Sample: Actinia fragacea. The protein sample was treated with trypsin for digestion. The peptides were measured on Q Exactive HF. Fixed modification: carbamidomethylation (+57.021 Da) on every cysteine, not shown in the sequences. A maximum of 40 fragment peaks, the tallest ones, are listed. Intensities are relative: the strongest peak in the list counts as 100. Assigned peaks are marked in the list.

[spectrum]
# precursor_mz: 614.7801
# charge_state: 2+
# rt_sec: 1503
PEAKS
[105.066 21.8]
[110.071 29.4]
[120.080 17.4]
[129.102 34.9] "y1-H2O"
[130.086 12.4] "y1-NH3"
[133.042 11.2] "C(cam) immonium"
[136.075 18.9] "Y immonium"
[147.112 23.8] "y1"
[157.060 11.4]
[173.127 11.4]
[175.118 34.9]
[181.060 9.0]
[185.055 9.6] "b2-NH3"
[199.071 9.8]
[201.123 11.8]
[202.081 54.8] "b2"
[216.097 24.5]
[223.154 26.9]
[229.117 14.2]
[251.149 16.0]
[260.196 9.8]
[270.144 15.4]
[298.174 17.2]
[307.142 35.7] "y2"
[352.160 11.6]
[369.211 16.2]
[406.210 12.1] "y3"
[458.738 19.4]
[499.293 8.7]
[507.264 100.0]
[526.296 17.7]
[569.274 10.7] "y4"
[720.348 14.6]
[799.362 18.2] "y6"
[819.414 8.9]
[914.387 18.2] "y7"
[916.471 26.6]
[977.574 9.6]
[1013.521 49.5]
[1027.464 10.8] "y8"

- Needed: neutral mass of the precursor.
  Subtract 1.00728 from the m/z and multiply the result by 2: 1227.546 Da.

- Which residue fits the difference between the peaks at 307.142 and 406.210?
  Difference 99.068, in line with valine (V) (residue mass 99.068).

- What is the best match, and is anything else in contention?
  SNLDTEYVCK
Conf.: 0.99

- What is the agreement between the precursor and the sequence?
  Referenced to the computed m/z of 614.7794, the error is +1.2 ppm.

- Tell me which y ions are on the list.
  y1, y2, y3, y4, y6, y7 and y8.